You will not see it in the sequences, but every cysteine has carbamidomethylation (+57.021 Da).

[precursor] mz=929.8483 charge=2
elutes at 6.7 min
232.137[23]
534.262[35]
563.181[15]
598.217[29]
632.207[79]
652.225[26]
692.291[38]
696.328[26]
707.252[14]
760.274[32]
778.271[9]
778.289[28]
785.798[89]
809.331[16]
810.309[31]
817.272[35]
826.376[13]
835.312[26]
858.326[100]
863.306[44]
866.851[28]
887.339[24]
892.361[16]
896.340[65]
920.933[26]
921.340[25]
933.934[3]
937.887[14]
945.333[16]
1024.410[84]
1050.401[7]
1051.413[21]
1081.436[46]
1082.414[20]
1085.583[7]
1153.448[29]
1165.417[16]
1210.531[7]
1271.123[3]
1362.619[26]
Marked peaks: 232.14 is y2; 534.26 is y6; 809.33 is y8; 896.34 is y9; 1024.41 is y11; 1081.44 is y12; 785.80 is y18^2; 563.18 is b7; 707.25 is b9; 778.27 is b10; 835.31 is b11; 1050.40 is b14; 1165.42 is b15; 632.21 is b8-H2O; 760.27 is b10-H2O; 945.33 is b13-H2O; 921.34 is p-NH3^2
Sequences that fit:
#1 SGGSGGCSGAGGASN(deam)CGTGSGR [very likely]
Precursor error: -7.8 ppm
Matched intensity: 50%
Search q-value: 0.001
Protein: Signal peptidase complex subunit 2 (SPCS2, Q15005)
Location: 11-32
Organism: Homo sapiens

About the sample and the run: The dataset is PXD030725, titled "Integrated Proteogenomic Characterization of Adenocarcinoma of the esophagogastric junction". The sample is from Homo sapiens. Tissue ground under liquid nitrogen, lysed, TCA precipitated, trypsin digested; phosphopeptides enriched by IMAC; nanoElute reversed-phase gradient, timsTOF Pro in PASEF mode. The sample: material: esophagogastric junction tissue. Proteins were cut into peptides with trypsin.